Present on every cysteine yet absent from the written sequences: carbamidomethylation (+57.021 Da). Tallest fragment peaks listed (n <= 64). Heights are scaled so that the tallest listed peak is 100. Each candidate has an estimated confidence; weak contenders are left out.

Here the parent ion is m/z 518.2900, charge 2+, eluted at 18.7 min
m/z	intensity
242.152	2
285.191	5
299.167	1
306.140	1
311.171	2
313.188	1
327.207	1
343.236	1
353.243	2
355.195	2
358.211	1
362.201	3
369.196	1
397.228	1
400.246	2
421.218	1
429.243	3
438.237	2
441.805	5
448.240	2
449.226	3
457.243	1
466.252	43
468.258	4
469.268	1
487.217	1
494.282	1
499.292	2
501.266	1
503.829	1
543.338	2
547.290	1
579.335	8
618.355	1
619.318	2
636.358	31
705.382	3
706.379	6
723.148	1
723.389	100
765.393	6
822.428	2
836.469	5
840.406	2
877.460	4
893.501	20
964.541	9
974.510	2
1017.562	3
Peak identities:
369.196  y3 +GHR
466.252  y4 +P
579.335  y5 +L
636.358  y6 +G
723.389  y7 +S
362.201  y7++
836.469  y8 +I
893.501  y9 +G
964.541  y10 +A
313.188  b4
457.243  b6 +SG
448.240  y4-H2O
449.226  y4-NH3
705.382  y7-H2O
706.379  b9-H2O
285.191  a4
429.243  a6
242.152  internal AGI
355.195  internal SGLP
Sequences that fit: {"AAGISGLPGHR": "99%"}
Mods: none; Calculated monoisotopic mass: 1034.5621 Da; Bonds covered: 8 of 10; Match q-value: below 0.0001; From protein: Phosphoserine aminotransferase (serC, A5FH28); Protein positions: 314-324; Residues whose order the peaks leave open: G9-R11

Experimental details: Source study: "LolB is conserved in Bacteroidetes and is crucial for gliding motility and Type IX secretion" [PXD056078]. In terms of species, the sample is from Flavobacterium johnsoniae. Digestion protease: trypsin. Instrument | timsTOF Pro.